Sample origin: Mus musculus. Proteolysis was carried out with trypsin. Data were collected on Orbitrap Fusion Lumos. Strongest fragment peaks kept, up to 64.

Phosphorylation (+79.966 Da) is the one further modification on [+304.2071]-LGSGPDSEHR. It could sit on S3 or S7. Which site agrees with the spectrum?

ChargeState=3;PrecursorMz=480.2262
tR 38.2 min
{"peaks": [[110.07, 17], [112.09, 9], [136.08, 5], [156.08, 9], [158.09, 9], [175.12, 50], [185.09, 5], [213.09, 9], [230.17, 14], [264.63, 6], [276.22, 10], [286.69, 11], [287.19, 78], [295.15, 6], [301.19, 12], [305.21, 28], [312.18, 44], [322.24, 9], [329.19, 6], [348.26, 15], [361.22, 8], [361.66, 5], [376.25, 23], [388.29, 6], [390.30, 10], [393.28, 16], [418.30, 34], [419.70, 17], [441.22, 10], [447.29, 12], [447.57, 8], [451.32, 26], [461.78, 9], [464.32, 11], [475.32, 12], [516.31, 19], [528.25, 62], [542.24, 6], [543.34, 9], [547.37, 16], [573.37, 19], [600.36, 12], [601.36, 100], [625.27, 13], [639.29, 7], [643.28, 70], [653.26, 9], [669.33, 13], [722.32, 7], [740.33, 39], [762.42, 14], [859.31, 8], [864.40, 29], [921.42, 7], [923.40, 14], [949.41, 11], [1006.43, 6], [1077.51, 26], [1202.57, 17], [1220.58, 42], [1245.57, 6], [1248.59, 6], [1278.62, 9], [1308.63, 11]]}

A modification at S3 accounts for y4 at 528.25, y5 at 643.28 and y6 at 740.33, whereas one at S7 does not. The site turns out to be S3: [+304.2071]-LGS[+79.9663]GPDSEHR.

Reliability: 99%
Fragment annotation:
601.36: b4-98
643.28: y5
528.25: y4
175.12: y1
312.18: y2
740.33: y6
418.30: b1
305.21: whole tag
110.07: Imm-H
923.40: y9-98
625.27: y5-18
475.32: b2
390.30: a1
441.22: y3
158.09: y1-17
213.09: internal PD
112.09: Imm-R-17
447.57: prec-98^3
722.32: y6-18
264.63: y4^2
295.15: y2-17
361.66: y6-18^2
185.09: internal PD-28